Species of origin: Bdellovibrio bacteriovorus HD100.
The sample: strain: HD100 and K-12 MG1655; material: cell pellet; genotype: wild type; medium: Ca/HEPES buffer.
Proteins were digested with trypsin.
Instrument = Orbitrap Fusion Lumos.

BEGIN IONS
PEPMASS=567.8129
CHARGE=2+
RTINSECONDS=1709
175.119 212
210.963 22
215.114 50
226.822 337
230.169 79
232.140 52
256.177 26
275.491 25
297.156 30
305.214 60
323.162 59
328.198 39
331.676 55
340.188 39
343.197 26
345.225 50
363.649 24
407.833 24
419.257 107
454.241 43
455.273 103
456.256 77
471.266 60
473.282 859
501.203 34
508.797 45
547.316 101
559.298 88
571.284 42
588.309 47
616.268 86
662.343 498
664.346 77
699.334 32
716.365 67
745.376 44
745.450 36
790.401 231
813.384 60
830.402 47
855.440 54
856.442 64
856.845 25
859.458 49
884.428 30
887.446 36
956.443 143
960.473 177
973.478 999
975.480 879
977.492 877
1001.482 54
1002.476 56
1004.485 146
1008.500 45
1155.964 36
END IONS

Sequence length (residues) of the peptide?
Number of residues: 7.

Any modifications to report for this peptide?
Yes, this peptide carries a TMTpro tag on the N-terminus.

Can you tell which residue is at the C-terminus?
It is arginine (R).

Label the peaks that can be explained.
[(175.119, "y1"), (232.140, "y2"), (345.225, "y3"), (473.282, "y4"), (588.309, "y5"), (716.365, "y6"), (419.257, "b1"), (547.316, "b2"), (662.343, "b3"), (790.401, "b4"), (215.114, "y2-NH3"), (328.198, "y3-NH3"), (455.273, "y4-H2O"), (456.256, "y4-NH3"), (571.284, "y5-NH3"), (559.298, "precursor-NH3^2+"), (305.214, "cleaved tag")]

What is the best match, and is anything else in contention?
(tmtpro)-NQDQLGR
Confidence: 0.99

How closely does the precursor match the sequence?
The mass error is -0.1 ppm, as the calculated m/z is 567.8130.